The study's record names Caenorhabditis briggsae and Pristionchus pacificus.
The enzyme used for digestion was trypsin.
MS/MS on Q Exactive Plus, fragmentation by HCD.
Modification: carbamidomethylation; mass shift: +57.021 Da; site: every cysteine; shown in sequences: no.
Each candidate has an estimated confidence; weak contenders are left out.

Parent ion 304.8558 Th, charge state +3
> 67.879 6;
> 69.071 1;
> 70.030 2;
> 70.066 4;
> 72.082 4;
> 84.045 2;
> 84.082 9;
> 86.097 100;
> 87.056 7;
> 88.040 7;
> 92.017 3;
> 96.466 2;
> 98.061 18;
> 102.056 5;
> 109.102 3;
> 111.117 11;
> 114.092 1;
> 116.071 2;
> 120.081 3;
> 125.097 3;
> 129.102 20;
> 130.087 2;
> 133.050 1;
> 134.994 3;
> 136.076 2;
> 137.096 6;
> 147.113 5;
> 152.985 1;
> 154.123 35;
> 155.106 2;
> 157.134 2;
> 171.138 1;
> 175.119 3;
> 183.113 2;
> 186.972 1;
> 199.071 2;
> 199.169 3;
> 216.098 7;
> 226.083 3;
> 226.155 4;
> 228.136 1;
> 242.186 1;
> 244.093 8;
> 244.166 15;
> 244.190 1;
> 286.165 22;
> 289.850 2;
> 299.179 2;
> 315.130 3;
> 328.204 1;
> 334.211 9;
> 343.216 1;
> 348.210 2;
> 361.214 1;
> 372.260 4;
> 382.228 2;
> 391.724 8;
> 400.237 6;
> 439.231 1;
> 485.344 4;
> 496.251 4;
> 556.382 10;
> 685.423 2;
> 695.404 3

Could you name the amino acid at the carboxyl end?
K = lysine.

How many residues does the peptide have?
The peptide has 8 residues.

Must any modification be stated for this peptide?
No, none to report.

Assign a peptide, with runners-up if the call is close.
{"LNEALKPK": "99%"}

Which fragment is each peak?
m/z 70.07: immonium P
m/z 84.05: immonium E-H2O
m/z 84.08: immonium K-NH3
m/z 86.10: immonium L/I
m/z 87.06: immonium N
m/z 102.06: immonium E
m/z 129.10: y1-H2O
m/z 130.09: y1-NH3
m/z 147.11: y1
m/z 216.10: internal NE-CO
m/z 226.08: internal NE-H2O
m/z 226.16: y2-H2O
m/z 228.14: b2
m/z 242.19: internal LK
m/z 244.09: internal NE
m/z 244.17: y2
m/z 299.18: p-NH3 3+
m/z 315.13: internal NEA
m/z 334.21: y6-H2O 2+
m/z 343.22: y6 2+
m/z 372.26: y3
m/z 391.72: y7-NH3 2+
m/z 400.24: y7 2+
m/z 485.34: y4
m/z 556.38: y5
m/z 685.42: y6

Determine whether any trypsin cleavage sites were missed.
Zero missed sites.

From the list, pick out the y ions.
y1, y2, y3, y4, y5, y6 and y7.

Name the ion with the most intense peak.
The identity of the m/z 86.097 peak is immonium L/I: the immonium ion of leucine or isoleucine.

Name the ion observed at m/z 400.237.
The peak at m/z 400.237 is assigned to y7 2+, which represents the last 7 residues (NEALKPK), charge 2+.